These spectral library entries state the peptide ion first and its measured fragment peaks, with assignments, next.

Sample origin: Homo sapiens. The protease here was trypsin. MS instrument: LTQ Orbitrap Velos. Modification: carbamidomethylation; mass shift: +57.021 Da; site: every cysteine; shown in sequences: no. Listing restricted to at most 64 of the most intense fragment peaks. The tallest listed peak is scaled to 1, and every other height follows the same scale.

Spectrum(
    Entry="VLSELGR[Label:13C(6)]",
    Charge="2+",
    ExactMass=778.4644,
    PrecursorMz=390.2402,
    mz_array=[57.071,69.071,70.066,71.086,72.082,74.061,74.079,84.045,84.082,86.097,98.985,101.054,104.053,117.104,120.081,120.104,129.102,130.086,136.076,147.113,149.023,164.113,167.034,175.119,177.125,181.139,185.165,187.144,213.160,215.139,221.134,238.160,291.972,336.159,353.187,437.206,454.235,549.313,567.318,666.387],
    intensity_array=[0.03,0.01,0.05,0.02,0.36,0.01,0.03,0.01,0.05,1.00,0.01,0.01,0.01,0.02,0.04,0.01,0.01,0.04,0.03,0.04,0.21,0.07,0.02,0.03,0.01,0.06,0.49,0.04,0.11,0.02,0.05,0.46,0.01,0.03,0.03,0.01,0.09,0.01,0.19,0.01],
    ann=["","","","","immonium V","","","immonium E-H2O","","immonium L/I","","","","","","","","","","","","y1-NH3","","","","y1","a2","","b2","","y2-NH3","y2","","","","","","y5-H2O","y5",""]
)
Assignment confidence: very likely, 85%

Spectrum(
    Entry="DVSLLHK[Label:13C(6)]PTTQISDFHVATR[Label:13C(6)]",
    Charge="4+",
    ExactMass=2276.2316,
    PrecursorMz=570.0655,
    mz_array=[164.112,166.060,169.096,171.112,173.129,181.097,181.138,187.108,199.107,201.123,212.119,215.102,223.155,225.124,230.113,234.122,251.150,254.170,272.181,284.123,285.136,295.179,302.133,334.141,353.223,366.220,368.711,397.208,410.197,428.215,451.274,452.293,513.283,584.324,589.349,655.360,736.420,770.383,851.447,938.478,974.474,1051.560,1053.596],
    intensity_array=[0.03,0.04,0.03,0.03,0.25,0.03,0.13,1.00,0.04,0.12,0.04,0.17,0.04,0.03,0.04,0.03,0.16,0.03,0.28,0.15,0.05,0.16,0.07,0.04,0.29,0.04,0.06,0.04,0.04,0.05,0.06,0.41,0.06,0.07,0.18,0.16,0.32,0.06,0.11,0.36,0.07,0.12,0.05],
    ann=["y1-NH3","","","internal-VA","internal-SL-CO","internal-PT-H2O","y1","a2","internal-PT","internal-SL","","b2","internal-LH-CO","","internal-TQ","","internal-LH","","internal-HK[Label:13C(6)]","b3-H2O","internal-FH","y5^2","b3","","y3","","y6^2","b4-H2O","","internal-PTTQ","","y4","","","y5","","y6","","y7","y8","","y9",""]
)
Assignment confidence: near certain, 99%